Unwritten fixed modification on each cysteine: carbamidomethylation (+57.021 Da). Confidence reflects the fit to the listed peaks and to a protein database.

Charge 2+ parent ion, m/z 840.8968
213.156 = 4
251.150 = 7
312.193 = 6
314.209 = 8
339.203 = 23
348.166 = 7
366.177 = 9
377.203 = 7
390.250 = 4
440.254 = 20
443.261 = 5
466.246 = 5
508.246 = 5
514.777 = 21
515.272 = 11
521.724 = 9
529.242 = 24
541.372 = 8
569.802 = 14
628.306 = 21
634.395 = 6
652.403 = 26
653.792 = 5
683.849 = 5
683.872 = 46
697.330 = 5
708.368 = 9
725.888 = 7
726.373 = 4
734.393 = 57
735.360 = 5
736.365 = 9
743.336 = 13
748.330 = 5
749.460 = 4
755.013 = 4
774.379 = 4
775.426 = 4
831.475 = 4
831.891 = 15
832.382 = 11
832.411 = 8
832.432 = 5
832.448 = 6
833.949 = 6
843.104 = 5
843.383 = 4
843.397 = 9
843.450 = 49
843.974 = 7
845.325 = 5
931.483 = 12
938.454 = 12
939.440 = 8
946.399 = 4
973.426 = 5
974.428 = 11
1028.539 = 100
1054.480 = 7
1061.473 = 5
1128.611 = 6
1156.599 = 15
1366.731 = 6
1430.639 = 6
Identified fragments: 377.203 is y(3), 508.246 is y(4), 708.368 is y(6), 938.454 is y(8), 1430.639 is y(12), 251.150 is b(2), 366.177 is b(3), 529.242 is b(4), 628.306 is b(5), 743.336 is b(6), 973.426 is b(8), 348.166 is b(3)-H2O, 521.724 is b(9)-H2O²⁺, 831.891 is precursor-H2O²⁺, 832.382 is precursor-NH3²⁺
First choice: HLDYVDTESIMTEK (confidence 99%)
Chemical formula: C72H113N17O27S | Calculated mass: 1679.7713 Da | Matched intensity: 21% | Cleavages seen: 8 of 13 | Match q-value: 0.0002 | Precursor neutral mass: 1679.779 Da

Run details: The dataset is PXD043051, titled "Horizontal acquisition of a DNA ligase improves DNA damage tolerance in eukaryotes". The sample material stems from Adineta vaga. The sample: material: whole animal soluble protein extract. Protease for the digest: trypsin. MS/MS acquired on timsTOF Pro.